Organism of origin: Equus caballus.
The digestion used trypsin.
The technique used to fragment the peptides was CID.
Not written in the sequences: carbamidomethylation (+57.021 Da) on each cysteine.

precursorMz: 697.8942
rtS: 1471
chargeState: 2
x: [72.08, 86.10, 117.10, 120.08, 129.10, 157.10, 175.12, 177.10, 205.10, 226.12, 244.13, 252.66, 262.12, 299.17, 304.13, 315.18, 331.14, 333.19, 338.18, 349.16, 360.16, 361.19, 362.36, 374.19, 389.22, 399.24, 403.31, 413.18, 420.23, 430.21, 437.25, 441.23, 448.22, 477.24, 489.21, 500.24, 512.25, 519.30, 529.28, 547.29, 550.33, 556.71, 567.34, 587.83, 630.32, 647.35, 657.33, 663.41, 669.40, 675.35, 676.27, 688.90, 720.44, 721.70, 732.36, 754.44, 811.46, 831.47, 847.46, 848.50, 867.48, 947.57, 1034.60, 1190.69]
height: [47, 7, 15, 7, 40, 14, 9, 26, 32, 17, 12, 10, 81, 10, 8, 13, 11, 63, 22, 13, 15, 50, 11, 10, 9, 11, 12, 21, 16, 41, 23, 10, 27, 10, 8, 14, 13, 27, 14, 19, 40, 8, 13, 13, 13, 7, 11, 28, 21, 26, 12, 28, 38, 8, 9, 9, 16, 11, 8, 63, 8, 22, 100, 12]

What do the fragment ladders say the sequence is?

The precursor's neutral mass is 1393.774 Da, given m/z 697.8942 and charge 2+.

Take water plus a proton (19.018) as the start and read the y series from the C-terminus:
y1 175.12: +156.10 = R
y2 338.18: +163.06 = Y
y3 437.25: +99.07 = V
y4 550.33: +113.08 = L/I
y5 663.41: +113.08 = L/I
y6 720.44: +57.03 = G
y7 848.50: +128.06 = Q
y8 947.57: +99.07 = V
y9 1034.60: +87.03 = S
y 1190.69: +156.09 = a gap, perhaps R, or G + V
Subtract the last y ion from the whole peptide (MH+): 204.09 = a gap, perhaps F + G

b ladder, starting at 1.007 for a proton, read from the N-terminus:
b2 205.10: +204.09 = a gap, perhaps F + G
b3 262.12: +57.02 = G
b4 361.19: +99.07 = V
b5 448.22: +87.03 = S
b6 547.29: +99.07 = V
b7 675.35: +128.06 = Q
b8 732.36: +57.01 = G

Reading, N- to C-terminus: <204.09>GVSVQGLLVYR (unresolved stretches are given as masses). Each L may be isoleucine.

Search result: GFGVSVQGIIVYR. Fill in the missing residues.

204.09: GF, 204.090 by calculation
Whole peptide: calculated 1393.772 Da, measured 1393.774.

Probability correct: 99%
Peak assignments: 72.08 is immonium V, 86.10 is immonium L/I, 120.08 is immonium F, 175.12 is y1, 177.10 is a2, 205.10 is b2, 262.12 is b3, 299.17 is internal QGI, 333.19 is a4, 338.18 is y2, 361.19 is b4, 420.23 is y3-NH3, 430.21 is b5-H2O, 437.25 is y3, 448.22 is b5, 519.30 is a6, 529.28 is b6-H2O, 547.29 is b6, 550.33 is y4, 567.34 is y10^2, 647.35 is a7, 657.33 is b7-H2O, 663.41 is y5, 675.35 is b7, 688.90 is prec-H2O^2, 720.44 is y6, 732.36 is b8, 831.47 is y7-NH3, 848.50 is y7, 947.57 is y8, 1034.60 is y9, 1190.69 is y11